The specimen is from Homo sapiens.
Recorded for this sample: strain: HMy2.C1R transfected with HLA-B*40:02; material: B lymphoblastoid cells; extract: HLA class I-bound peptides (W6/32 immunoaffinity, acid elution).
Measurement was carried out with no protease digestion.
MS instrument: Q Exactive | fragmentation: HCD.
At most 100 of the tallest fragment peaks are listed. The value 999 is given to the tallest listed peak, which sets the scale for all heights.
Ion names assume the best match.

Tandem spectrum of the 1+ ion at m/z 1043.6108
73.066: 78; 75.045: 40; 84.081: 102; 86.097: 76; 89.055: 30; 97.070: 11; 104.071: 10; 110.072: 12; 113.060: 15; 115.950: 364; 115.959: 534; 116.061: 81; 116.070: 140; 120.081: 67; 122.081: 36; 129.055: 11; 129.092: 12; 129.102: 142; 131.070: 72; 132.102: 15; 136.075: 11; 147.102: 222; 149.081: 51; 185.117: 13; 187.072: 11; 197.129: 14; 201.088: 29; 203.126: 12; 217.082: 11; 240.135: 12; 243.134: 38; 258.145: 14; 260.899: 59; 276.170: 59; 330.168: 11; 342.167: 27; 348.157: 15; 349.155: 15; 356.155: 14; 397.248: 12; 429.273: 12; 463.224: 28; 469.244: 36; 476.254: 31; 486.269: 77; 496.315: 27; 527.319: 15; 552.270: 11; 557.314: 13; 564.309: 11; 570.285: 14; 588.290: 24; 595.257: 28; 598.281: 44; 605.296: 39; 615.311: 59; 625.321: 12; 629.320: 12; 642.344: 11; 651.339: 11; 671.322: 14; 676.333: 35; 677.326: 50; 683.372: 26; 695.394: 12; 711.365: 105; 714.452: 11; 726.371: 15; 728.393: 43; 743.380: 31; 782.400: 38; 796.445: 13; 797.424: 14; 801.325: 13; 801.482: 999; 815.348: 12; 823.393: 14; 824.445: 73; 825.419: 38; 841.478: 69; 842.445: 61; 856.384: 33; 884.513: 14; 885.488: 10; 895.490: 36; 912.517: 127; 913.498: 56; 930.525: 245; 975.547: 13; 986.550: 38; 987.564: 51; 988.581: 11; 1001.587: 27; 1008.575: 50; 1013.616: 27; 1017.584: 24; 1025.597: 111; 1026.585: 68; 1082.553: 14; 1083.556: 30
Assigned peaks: 132.102 is y1 +L, 714.452 is y6, 801.482 is y7 +S, 930.525 is y8 +E, 243.134 is b2 +LE, 330.168 is b3 +S, 486.269 is b4 +R, 615.311 is b5 +E, 728.393 is b6 +L, 841.478 is b7 +L, 912.517 is b8 +A, 913.498 is y8-NH3, 469.244 is b4-NH3, 598.281 is b5-NH3, 711.365 is b6-NH3, 824.445 is b7-NH3, 895.490 is b8-NH3, 1025.597 is p-H2O, 1026.585 is p-NH3, 217.082 is ES internal, 86.097 is L/I immonium
Shortlist: {"LESRELLAL": "confident"}
PTMs: none | Chemical formula: C46H82N12O15 | Monoisotopic mass: 1042.6023 Da | Precursor mass error: +1.2 ppm | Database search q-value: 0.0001 | Species: Homo sapiens | Neutral mass: 1042.604 Da